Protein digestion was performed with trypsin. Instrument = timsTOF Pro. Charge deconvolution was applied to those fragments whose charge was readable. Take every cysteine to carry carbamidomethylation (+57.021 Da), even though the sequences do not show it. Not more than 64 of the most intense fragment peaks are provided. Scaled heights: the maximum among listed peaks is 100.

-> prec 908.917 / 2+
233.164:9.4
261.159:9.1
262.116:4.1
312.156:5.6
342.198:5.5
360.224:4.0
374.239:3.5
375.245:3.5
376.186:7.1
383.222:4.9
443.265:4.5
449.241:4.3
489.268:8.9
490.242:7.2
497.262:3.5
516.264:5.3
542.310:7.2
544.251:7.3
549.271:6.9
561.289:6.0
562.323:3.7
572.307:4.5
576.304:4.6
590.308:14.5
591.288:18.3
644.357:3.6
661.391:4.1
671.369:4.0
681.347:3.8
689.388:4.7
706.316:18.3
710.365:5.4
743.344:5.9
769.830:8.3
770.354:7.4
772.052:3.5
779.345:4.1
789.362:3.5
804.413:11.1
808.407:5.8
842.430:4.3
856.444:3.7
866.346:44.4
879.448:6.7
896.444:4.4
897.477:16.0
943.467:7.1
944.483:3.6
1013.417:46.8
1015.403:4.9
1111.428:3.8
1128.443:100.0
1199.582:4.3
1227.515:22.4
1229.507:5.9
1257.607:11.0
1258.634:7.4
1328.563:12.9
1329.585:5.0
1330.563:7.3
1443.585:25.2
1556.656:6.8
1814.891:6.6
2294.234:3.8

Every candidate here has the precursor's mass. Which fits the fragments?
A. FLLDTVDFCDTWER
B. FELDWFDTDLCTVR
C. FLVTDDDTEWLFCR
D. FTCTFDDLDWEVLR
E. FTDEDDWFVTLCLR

Selected: A, FLLDTVDFCDTWER. Matching b and y ions: 15 for A, 0 for B, 4 for C, 0 for D and 0 for E.

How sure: 0.99
Assignments: 490.242 is y3 +WER, 591.288 is y4 +T, 706.316 is y5 +D, 866.346 is y6 +C, 1013.417 is y7 +F, 1128.443 is y8 +D, 1227.515 is y9 +V, 1328.563 is y10 +T, 1443.585 is y11 +D, 1556.656 is y12 +L, 261.159 is b2 +FL, 374.239 is b3 +L, 489.268 is b4 +D, 689.388 is b6 +TV, 804.413 is b7 +D, 1111.428 is y8-NH3, 769.830 is y12-H2O++, 572.307 is b5-H2O, 671.369 is b6-H2O, 233.164 is a2, 661.391 is a6